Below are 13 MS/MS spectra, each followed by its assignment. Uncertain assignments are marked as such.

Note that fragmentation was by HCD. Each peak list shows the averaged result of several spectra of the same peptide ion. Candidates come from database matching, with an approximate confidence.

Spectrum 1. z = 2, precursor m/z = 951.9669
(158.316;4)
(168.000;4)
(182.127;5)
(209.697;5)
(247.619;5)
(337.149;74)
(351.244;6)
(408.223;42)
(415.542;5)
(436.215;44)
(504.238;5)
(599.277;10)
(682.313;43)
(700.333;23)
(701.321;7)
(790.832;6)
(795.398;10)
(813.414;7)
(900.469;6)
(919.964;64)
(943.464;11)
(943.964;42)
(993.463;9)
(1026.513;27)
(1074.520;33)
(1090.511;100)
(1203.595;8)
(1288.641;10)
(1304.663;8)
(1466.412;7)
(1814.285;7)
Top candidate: E[Glu->pyro-Glu]PQVYTLPPSREEM[Oxidation]TK - fairly high
Fragment annotation:
1090.511	y9
337.149	b3
919.964	p-CH4SO(2+)
436.215	b4
682.313	b6-H2O
408.223	a4
1026.513	y9-CH4SO
700.333	b6
943.464	p-NH3(2+)
795.398	b7-H2O
599.277	b5
993.463	y8
1203.595	y10
1304.663	y11
813.414	b7

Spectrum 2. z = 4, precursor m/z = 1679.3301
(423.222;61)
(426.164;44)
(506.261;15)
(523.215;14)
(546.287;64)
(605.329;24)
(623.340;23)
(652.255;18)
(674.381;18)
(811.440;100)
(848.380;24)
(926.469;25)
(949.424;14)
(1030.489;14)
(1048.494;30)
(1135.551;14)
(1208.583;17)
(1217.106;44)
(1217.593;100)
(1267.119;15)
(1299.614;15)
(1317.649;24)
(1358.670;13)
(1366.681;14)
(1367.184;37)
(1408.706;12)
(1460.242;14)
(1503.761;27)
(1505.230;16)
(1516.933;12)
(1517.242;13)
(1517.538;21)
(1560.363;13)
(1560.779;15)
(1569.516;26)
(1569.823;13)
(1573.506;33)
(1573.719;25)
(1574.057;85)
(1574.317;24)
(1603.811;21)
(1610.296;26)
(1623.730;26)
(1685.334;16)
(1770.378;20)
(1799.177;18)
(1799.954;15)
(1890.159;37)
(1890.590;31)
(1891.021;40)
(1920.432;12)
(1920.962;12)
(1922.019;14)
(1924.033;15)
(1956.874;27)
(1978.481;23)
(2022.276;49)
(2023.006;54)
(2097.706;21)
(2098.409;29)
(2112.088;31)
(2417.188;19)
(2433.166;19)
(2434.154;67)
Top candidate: DYFPEPVTVSWNSGALTSGVHTFPAVLQSSGLYSLSSVVTVPSSSLGTQTYIC[Carbamidomethyl]NVN[Deamidated]HKPSNTK - fairly high
Fragment annotation:
1217.593	y22(2+)
811.440	y7
2434.154	y22
546.287	y5
423.222	internal PEPV
426.164	b3
1367.184	y25(2+)
1048.494	b9
1503.761	y28(2+)
926.469	y8
1317.649	y24(2+)
848.380	b7
623.340	internal PEPVTV
1603.811	y30(2+)
1770.378	y33(2+)
2417.188	y22-NH3
674.381	y6
652.255	b5
1208.583	y22-H2O(2+)
1685.334	y31(2+)
1267.119	y23(2+)
506.261	internal QTYI
1299.614	y11
1030.489	b9-H2O
1460.242	y27(2+)
523.215	b4
1135.551	b10
949.424	b8
1358.670	y25-NH3(2+)

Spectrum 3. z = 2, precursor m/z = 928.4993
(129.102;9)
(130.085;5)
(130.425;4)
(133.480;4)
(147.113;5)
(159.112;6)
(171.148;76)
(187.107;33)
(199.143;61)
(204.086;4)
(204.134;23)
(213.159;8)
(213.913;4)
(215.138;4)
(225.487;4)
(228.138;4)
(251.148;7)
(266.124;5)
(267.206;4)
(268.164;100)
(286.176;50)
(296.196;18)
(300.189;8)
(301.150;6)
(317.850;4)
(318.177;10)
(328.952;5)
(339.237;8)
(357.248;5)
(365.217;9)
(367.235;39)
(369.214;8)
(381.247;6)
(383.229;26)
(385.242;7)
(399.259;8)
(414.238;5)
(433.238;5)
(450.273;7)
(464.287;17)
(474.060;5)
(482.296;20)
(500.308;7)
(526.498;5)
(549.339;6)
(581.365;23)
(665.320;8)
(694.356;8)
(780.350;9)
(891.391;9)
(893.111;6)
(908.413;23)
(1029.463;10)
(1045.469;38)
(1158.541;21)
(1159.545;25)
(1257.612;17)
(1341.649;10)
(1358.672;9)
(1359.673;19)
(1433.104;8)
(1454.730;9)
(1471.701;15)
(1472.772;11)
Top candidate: VVSVLTVLH[Oxidation]QDW[Oxidation]LNGK[Oxidation] - fairly high
Fragment annotation:
268.164	b3-H2O
171.148	a2
199.143	b2
286.176	b3
367.235	b4-H2O
1045.469	y8
187.107	internal VS
1159.545	y9+i
581.365	b6-H2O
1158.541	y9
1257.612	y10
1341.649	y11-NH3
1454.730	y12-NH3
1358.672	y11
300.189	internal SVL
399.259	internal VSVL
213.159	internal VL
385.242	b4
159.112	internal VS-CO
357.248	a4
215.138	internal LT

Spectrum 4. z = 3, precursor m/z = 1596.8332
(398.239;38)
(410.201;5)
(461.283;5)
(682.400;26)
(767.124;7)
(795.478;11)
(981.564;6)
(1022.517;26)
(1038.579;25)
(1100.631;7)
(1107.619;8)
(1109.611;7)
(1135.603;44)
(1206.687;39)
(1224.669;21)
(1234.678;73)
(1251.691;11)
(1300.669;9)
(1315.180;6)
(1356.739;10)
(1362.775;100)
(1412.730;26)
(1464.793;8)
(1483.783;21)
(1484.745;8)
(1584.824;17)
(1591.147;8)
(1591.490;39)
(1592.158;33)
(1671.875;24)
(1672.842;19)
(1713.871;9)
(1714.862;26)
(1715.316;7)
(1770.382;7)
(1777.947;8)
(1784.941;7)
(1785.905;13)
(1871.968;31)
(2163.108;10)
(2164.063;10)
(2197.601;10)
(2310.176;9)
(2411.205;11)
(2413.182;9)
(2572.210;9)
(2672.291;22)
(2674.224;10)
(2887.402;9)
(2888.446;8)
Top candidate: Q[Gln->pyro-Glu]VTLRESGPALVKPTQTLTLTC[Carbamidomethyl]TFSGFSLSTAGMSVGWIRQPPGK - fairly high
Fragment annotation:
1362.775	b13
1234.678	b12
1135.603	b11
1206.687	y11-H2O
1591.490	p-NH3(3+)+i
398.239	y4
1871.968	y18
682.400	y6
1412.730	y13
1022.517	b10
1038.579	y9
1671.875	y16
2672.291	y25
1224.669	y11
1483.783	y14
1584.824	y15
795.478	y7
2411.205	y23
2163.108	y21
2310.176	y22
1713.871	y32(2+)
1777.947	y33(2+)
1107.619	a11
1591.147	p-NH3(3+)
1784.941	y17
1100.631	b21-H2O(2+)
1109.611	b21(2+)
981.564	y8

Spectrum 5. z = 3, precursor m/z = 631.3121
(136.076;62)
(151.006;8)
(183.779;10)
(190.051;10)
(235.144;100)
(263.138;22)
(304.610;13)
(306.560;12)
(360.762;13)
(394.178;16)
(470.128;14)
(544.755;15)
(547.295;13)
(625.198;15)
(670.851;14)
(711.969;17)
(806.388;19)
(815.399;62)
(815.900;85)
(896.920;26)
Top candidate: VYAC[Carbamidomethyl]EVTHQGLSSPVTK[Oxidation] - fairly high
Fragment annotation:
235.144	a2
815.900	y15(2+)+i
136.076	imm. Y
815.399	y15(2+)
896.920	y16(2+)
263.138	b2
806.388	b15-NH3(2+)
544.755	b9(2+)
547.295	y5

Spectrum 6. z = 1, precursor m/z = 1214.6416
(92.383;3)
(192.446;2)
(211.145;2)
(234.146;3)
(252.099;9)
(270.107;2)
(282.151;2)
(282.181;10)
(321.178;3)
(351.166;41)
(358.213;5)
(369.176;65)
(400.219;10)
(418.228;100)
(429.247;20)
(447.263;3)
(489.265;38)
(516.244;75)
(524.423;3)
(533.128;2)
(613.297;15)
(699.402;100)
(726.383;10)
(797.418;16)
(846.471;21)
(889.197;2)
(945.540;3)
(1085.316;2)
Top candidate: G[Formyl]PSVFPLAPSSK - high
Fragment annotation:
699.402	y7
418.228	y4
516.244	b5
369.176	b4
489.265	y5
846.471	y8
429.247	internal FPLA
797.418	b8
613.297	b6
726.383	b7
400.219	y4-H2O
282.181	internal PLA
358.213	internal FPL
234.146	y2
321.178	y3
945.540	y9
270.107	b3
211.145	internal PL

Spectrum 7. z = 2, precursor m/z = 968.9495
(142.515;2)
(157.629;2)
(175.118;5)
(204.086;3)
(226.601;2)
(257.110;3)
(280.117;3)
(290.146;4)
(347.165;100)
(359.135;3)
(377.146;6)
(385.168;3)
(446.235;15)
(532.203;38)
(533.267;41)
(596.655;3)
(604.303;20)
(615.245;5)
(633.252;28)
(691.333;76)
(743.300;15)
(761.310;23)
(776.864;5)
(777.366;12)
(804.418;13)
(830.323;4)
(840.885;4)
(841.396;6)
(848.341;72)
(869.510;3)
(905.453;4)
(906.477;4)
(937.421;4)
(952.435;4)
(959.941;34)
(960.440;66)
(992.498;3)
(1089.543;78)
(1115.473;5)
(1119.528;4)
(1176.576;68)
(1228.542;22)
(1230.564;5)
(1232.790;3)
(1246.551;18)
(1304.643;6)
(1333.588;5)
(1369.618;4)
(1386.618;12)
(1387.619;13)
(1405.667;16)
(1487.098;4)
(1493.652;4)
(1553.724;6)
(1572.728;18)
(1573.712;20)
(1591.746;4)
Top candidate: DIQM[Carboxy]TQSPSTLSASVGDR - high
Fragment annotation:
347.165	y3
1089.543	y11
691.333	y7
848.341	b7
1176.576	y12
960.440	p-NH3(2+)
533.267	y5
532.203	b4
959.941	p-H2O(2+)
633.252	b5
761.310	b6
1228.542	b11-H2O
1573.712	b15-NH3
604.303	y6
1246.551	b11
1572.728	b15-H2O
1405.667	y14
446.235	y4
743.300	b6-H2O
804.418	y8
1387.619	b13-NH3
1386.618	b13-H2O
1304.643	y13
615.245	b5-H2O
1333.588	b12
175.118	y1
1115.473	b10-H2O
905.453	y9
290.146	y2
830.323	b7-H2O
992.498	y10

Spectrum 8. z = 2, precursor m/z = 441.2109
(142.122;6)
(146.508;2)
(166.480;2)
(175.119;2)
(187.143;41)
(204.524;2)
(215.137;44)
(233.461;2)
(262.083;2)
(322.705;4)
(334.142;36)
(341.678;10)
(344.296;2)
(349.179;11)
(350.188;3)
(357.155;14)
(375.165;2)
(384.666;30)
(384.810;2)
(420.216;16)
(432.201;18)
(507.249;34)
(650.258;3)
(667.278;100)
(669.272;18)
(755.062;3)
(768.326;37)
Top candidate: ITC[Carbamidomethyl]SASSR - high
Fragment annotation:
667.278	y6
215.137	b2
187.143	a2
768.326	y7
334.142	y6(2+)
507.249	y5
384.666	y7(2+)
432.201	p-H2O(2+)
420.216	y4
357.155	b3-H2O
349.179	y3
350.188	y3+i
650.258	y6-NH3
262.083	internal TC[Carbamidomethyl]
375.165	b3
175.119	y1

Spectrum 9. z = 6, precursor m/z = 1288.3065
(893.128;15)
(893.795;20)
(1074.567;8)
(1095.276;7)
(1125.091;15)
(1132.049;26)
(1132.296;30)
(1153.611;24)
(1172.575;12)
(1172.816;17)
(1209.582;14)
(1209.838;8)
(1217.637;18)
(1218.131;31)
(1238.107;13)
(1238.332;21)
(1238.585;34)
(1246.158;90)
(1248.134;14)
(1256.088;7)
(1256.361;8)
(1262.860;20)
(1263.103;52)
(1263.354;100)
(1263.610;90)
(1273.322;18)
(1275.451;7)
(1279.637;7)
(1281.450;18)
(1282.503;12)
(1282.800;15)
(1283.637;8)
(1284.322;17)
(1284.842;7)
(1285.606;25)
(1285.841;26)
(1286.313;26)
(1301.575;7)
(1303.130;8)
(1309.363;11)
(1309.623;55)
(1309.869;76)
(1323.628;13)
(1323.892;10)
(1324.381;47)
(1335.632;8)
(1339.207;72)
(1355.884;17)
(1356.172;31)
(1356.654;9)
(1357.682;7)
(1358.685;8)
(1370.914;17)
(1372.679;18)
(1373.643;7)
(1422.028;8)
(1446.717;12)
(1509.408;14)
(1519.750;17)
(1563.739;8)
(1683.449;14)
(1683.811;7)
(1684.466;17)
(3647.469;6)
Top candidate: DRLTISKDTSKNQVVLKVTNMDPADTATYYC[Carbamidomethyl]ARDMIFNFYFDVWGQGTTVTVSSASTKGPSVFPLAPSSK - low
Fragment annotation:
1246.158	y26(2+)
1339.207	y27(2+)
1218.131	y25(2+)+i
1153.611	y24(2+)
1217.637	y25(2+)
1372.679	b36(3+)
1519.750	y30(2+)
1125.091	y23(2+)
893.128	y27(3+)
1683.449	b43(3+)
1323.628	y37(3+)
1074.567	y22(2+)
1283.637	b23-H2O(2+)
1683.811	b43(3+)+i

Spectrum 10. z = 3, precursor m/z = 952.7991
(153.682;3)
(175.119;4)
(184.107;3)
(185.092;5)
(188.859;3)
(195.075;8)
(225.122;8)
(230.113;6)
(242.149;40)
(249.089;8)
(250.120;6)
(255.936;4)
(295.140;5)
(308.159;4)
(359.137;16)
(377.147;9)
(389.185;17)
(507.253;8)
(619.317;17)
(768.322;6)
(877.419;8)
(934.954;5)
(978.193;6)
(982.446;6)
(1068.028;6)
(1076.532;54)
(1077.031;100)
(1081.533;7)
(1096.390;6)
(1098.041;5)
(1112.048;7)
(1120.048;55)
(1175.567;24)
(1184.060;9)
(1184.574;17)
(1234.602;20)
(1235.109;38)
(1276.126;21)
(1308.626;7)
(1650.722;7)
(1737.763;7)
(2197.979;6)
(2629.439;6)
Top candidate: IQM[Oxidation]TQSPSTLSASVGDRVTITC[Carbamidomethyl]SASSR - fairly high
Fragment annotation:
1077.031	y21(2+)+i
1120.048	y22(2+)
1076.532	y21(2+)
242.149	b2
1235.109	y24(2+)+i
1175.567	b22(2+)
1234.602	y24(2+)
619.317	y11(2+)
389.185	b3
1184.574	y23(2+)+i
359.137	internal QM[Oxidation]T-H2O
377.147	internal QM[Oxidation]T
1184.060	y23(2+)
249.089	internal M[Oxidation]T
507.253	y5
225.122	b2-NH3
877.419	y17(2+)
1081.533	y10
1068.028	y21-NH3(2+)
982.446	y9
230.113	internal TQ
768.322	y7
185.092	internal SP
175.119	y1

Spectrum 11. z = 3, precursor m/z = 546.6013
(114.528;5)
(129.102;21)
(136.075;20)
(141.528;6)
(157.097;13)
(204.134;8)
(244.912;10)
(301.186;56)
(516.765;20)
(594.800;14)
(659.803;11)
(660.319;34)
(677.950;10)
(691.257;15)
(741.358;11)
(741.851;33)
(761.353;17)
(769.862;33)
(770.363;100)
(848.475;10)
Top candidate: VGYMHWYQQK[Oxidation]PGK - fairly high
Fragment annotation:
301.186	y3
769.862	y12(2+)
129.102	a2
136.075	imm. Y
761.353	y12-NH3(2+)
157.097	b2
741.358	y11(2+)
204.134	y2

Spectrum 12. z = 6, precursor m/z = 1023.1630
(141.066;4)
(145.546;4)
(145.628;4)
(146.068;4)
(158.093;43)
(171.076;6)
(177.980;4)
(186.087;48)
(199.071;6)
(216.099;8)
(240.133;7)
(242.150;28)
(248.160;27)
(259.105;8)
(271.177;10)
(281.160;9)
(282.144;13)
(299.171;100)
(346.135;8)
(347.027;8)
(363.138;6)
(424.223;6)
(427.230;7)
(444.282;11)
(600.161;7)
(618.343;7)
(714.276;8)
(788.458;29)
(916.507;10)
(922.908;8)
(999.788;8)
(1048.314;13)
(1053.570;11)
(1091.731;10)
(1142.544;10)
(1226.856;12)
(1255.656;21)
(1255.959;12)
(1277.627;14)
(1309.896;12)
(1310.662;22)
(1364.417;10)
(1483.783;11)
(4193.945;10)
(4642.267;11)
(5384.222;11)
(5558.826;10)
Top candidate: NALQSGNSQESVTEQDSKDSTYSLSSTLTLSKADYEKHKVYAC[Carbamidomethyl]EVTHQGLSSPVTK - low
Fragment annotation:
299.171	b3
186.087	b2
158.093	a2
788.458	y8
242.150	internal LQ
248.160	y2
1255.656	y34(3+)
282.144	b3-NH3
1053.570	y10
444.282	y4
271.177	a3
916.507	y9
281.160	b3-H2O
216.099	internal QS
346.135	internal SGNS
259.105	internal SGN
618.343	y6
427.230	b4

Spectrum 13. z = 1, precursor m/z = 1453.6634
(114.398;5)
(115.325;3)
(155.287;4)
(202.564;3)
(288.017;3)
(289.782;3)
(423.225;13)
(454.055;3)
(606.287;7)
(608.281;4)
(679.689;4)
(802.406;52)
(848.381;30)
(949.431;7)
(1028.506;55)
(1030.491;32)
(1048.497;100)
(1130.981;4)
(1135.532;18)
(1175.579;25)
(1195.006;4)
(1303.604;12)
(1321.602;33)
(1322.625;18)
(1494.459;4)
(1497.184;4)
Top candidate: DYFPEPVTVSWN - high
Fragment annotation:
1048.497	b9
1028.506	y9
802.406	y7
1321.602	b11
1030.491	b9-H2O
848.381	b7
1175.579	y10
1135.532	b10
1322.625	b11+i
423.225	internal PEPV
1303.604	b11-H2O
606.287	y5
949.431	b8